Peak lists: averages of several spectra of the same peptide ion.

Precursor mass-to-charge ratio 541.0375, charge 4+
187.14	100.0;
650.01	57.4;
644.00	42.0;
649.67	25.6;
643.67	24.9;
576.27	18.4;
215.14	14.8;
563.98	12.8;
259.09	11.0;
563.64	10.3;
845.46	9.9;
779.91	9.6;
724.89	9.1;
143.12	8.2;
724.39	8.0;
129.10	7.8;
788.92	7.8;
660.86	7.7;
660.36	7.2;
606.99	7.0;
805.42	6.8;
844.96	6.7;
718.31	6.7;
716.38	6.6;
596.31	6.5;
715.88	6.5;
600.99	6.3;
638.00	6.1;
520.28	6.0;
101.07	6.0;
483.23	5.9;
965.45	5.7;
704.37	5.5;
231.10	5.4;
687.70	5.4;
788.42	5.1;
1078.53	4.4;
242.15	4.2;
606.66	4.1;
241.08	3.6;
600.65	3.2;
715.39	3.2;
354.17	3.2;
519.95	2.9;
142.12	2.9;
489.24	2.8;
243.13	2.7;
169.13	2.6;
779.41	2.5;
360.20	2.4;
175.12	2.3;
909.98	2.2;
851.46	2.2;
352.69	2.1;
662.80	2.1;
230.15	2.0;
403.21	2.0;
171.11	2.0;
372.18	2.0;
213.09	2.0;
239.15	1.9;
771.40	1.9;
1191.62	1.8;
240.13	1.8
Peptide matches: {"TIEELQQKILC(+57.02)TKSENAR": "99%"}
Formula: C90H157N27O32S
Fragment matches:
175.12,y1
360.20,y3
489.24,y4
576.27,y5
704.37,y6
352.69,y6++
805.42,y7
403.21,y7++
965.45,y8
483.23,y8++
1078.53,y9
1191.62,y10
596.31,y10++
660.36,y11++
724.39,y12++
788.42,y13++
844.96,y14++
563.64,y14+++
606.66,y15+++
649.67,y16+++
215.14,b2
715.39,y12-H2O++
715.88,y12-NH3++
779.41,y13-H2O++
779.91,y13-NH3++
187.14,a2
230.15,TK internal
231.10,EE-CO internal
241.08,EE-H2O internal
242.15,LQ internal
243.13,IE internal
259.09,EE internal
354.17,IEE-H2O internal
372.18,IEE internal
101.07,imm Q
563.98,y14+++ isotope
606.99,y15+++ isotope
650.01,y16+++ isotope
660.86,y11++ isotope
716.38,y12-NH3++ isotope
724.89,y12++ isotope
788.92,y13++ isotope
845.46,y14++ isotope

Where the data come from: Origin (species): Homo sapiens. Fragmented by HCD.